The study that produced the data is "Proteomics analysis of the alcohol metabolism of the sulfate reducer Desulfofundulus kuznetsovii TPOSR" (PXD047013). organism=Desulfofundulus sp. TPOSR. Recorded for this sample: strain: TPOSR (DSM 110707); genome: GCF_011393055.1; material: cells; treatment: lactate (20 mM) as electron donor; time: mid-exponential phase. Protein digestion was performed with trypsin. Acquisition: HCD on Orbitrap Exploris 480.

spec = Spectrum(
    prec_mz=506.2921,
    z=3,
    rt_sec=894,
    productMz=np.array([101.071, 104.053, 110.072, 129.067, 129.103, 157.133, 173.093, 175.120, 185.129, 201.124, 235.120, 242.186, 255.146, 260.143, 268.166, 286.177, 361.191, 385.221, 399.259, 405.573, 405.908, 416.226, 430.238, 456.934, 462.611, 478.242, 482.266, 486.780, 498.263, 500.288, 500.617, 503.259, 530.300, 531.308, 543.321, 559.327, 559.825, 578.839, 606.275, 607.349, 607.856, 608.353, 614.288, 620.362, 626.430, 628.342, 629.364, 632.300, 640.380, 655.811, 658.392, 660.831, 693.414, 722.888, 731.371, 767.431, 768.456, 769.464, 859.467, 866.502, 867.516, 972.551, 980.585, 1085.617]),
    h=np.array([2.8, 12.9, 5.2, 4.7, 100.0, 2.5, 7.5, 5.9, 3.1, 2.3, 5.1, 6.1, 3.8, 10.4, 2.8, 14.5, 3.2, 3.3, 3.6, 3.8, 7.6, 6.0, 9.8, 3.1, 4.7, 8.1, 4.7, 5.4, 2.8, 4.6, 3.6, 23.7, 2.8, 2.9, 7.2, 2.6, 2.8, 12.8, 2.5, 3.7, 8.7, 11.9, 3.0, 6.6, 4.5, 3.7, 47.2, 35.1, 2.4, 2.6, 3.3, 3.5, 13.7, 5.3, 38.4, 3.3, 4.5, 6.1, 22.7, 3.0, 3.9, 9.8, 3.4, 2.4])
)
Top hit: MKTALLKVESGSPR [99%]
Modified residues: none | Elemental formula: C65H117N19O20S | Error: +6.7 ppm | Explained intensity: 60% | Backbone bonds with an ion: 11 of 13 | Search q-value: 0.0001 | Protein: Formate dehydrogenase subunit beta (SAMN02745219_00997, A0A1M6DTW8) | Neutral mass: 1515.854 Da
Ion assignments:
* 175.120 = y1
* 416.226 = y4
* 503.259 = y5
* 632.300 = y6
* 731.371 = y7
* 859.467 = y8
* 430.238 = y8^2
* 972.551 = y9
* 486.780 = y9^2
* 543.321 = y10^2
* 578.839 = y11^2
* 629.364 = y12^2
* 693.414 = y13^2
* 462.611 = y13^3
* 260.143 = b2
* 361.191 = b3
* 658.392 = b6
* 255.146 = y2-NH3
* 614.288 = y6-H2O
* 620.362 = y12-H2O^2
* 640.380 = b6-H2O
* 769.464 = b7-NH3
* 500.288 = precursor-H2O^3
* 500.617 = precursor-NH3^3
* 157.133 = internal-AL-CO
* 173.093 = internal-TA
* 185.129 = internal-AL
* 242.186 = internal-LK
* 268.166 = internal-TAL-H2O
* 286.177 = internal-TAL
* 399.259 = internal-TALL
* 104.053 = Imm-M